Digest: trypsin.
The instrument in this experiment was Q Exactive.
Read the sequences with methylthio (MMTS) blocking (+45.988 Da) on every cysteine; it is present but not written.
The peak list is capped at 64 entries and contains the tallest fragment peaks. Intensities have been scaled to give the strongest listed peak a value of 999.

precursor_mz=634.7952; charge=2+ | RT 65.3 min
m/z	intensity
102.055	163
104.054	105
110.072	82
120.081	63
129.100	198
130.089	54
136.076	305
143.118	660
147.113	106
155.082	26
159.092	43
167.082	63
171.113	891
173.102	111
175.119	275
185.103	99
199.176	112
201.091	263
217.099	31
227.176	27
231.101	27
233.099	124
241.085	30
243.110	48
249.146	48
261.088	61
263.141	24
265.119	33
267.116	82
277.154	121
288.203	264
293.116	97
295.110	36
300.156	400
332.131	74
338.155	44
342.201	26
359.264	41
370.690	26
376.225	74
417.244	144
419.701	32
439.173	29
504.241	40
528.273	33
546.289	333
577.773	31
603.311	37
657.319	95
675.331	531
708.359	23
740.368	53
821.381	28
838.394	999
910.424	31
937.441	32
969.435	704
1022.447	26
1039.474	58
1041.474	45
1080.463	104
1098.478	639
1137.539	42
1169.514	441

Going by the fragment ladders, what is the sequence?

Taking the precursor at m/z 634.7952 with its charge of 2+, we get a neutral mass of 1267.576 Da.

y ions: C-terminus first, starting mass water plus a proton (19.018):
y1 175.119: +156.101 = R
y2 288.203: +113.084 = L/I
y3 417.244: +129.041 = E
y4 546.289: +129.045 = E
y5 675.331: +129.042 = E
y6 838.394: +163.063 = Y
y7 969.435: +131.041 = M
y8 1098.478: +129.043 = E
y9 1169.514: +71.036 = A
The gap from the last y ion to the whole peptide (MH+) is 99.07, which corresponds to V

Start at 1.007 (a proton) and follow the b series from the N-terminus:
b2 171.113: +170.106 = a gap that may be A + V, or G + L/I (this step gives no order)
b3 300.156: +129.043 = E

The matched peptide is VAEMYEEELR, calculated mass 1267.575 Da. Telling L from I takes more than these masses.

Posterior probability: 0.99
Labelled peaks: 102.055 [Imm-E], 104.054 [Imm-M], 136.076 [Imm-Y], 143.118 [a2], 171.113 [b2], 175.119 [y1], 265.119 [YE-CO internal], 267.116 [MY-CO internal], 288.203 [y2], 293.116 [YE internal], 295.110 [MY internal], 300.156 [b3], 417.244 [y3], 419.701 [y6^2], 528.273 [y4-H2O], 546.289 [y4], 657.319 [y5-H2O], 675.331 [y5], 838.394 [y6], 969.435 [y7], 1080.463 [y8-H2O], 1098.478 [y8], 1169.514 [y9]